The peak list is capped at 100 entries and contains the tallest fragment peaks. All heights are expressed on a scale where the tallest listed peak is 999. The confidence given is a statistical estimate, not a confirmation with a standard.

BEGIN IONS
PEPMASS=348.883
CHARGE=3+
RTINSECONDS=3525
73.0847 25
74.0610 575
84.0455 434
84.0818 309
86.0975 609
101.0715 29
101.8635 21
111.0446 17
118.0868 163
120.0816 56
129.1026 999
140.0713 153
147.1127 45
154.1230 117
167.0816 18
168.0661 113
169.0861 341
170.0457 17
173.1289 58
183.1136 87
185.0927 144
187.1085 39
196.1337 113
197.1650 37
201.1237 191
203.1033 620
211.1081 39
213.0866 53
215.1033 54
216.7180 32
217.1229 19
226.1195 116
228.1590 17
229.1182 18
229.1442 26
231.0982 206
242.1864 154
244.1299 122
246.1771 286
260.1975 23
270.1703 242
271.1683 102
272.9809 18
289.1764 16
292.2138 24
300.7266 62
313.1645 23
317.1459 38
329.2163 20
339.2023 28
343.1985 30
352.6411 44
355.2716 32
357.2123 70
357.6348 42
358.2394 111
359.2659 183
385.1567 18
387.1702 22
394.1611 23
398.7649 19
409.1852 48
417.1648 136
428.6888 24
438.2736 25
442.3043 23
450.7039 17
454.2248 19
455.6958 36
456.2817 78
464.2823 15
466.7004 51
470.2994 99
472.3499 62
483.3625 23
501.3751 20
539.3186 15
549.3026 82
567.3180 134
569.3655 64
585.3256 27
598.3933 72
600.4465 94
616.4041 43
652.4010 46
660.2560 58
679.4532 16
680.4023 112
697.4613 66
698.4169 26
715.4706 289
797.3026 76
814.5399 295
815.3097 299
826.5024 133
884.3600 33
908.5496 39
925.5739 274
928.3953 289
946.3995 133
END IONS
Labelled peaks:
| m/z | ion |
|---|---|
| 118.09 | y1+ |
| 359.27 | y3+ |
| 472.35 | y4+ |
| 600.45 | y5+ |
| 300.73 | y5++ |
| 715.47 | y6+ |
| 358.24 | y6++ |
| 814.54 | y7+ |
| 231.10 | b2+ |
| 464.28 | b8++ |
| 292.21 | y5-NH3++ |
| 697.46 | y6-H2O+ |
| 398.76 | y7-H2O++ |
| 925.57 | y8-H2O+ |
| 213.09 | b2-H2O+ |
| 74.06 | a1+ |
| 203.10 | a2+ |
| 343.20 | internal VDK |
| 355.27 | internal KIL |
| 357.21 | internal DKI |
| 456.28 | internal VDKI |
| 470.30 | internal DKIL |
| 483.36 | internal KILK |
| 84.05 | imm. E-H2O |
| 84.08 | imm. K-NH3 |
| 86.10 | imm. L/I |
Interpretation: TEVDKILKV
P(correct): 99%
Formula: C47H85N11O15; Theoretical neutral mass: 1043.6227 Da; Matched intensity: 43%; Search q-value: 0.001; Residues the ladder does not order: T1-E2, L7-K8

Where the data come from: The sample comes from Homo sapiens. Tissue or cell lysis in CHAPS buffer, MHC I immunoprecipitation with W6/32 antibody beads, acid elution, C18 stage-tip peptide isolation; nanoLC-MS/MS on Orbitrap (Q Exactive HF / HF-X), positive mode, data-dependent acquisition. The sample: extract: MHC class I immunoprecipitated peptides. These are peptides measured without any protease digest.